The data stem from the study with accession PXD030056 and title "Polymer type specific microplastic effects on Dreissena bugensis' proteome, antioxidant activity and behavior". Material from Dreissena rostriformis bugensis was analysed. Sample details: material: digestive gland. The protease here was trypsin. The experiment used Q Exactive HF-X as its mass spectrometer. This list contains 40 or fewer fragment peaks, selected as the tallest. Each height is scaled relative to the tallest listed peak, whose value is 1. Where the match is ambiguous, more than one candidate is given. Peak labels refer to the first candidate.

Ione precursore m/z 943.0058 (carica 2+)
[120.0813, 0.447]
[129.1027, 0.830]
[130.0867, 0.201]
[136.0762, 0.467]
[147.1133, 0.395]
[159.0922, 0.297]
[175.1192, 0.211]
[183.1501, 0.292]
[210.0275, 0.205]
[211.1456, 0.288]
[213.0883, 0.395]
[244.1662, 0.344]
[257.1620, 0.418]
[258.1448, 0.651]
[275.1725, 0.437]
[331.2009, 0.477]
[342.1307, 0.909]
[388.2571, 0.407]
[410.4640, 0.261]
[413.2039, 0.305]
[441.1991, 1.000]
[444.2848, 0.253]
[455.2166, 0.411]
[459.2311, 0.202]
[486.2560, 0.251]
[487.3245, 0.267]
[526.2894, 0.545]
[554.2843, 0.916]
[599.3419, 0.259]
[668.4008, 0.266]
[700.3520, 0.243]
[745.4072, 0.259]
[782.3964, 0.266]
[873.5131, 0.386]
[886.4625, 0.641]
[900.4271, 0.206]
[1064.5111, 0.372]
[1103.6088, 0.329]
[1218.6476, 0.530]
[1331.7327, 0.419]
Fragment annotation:
129.1027: y1-H2O
130.0867: y1-NH3
147.1133: y1
183.1501: a2
211.1456: b2
213.0883: PD internal
257.1620: y2-H2O
258.1448: y2-NH3
275.1725: y2
342.1307: PDE internal
388.2571: y3
441.1991: PDEV internal
455.2166: b4
459.2311: VIDM internal
486.2560: VKEE internal
487.3245: y4
526.2894: a5
554.2843: b5
599.3419: y5-NH3
745.4072: y6
782.3964: b7
873.5131: y7
886.4625: y15++
1103.6088: y9
1218.6476: y10
1331.7327: y11
Possible peptides: {"IPDEVIDMVKEEVIQK": "secure, 99%"}
Molecular formula: C83H141N19O28S | Mass error: +3.0 ppm | Matched intensity: 73% | Bond coverage: 12 of 15 | Protein match: U6 snRNA-associated Sm-like protein LSm4 (LSM4, A0A9D3Y816) | Protein positions: 71-86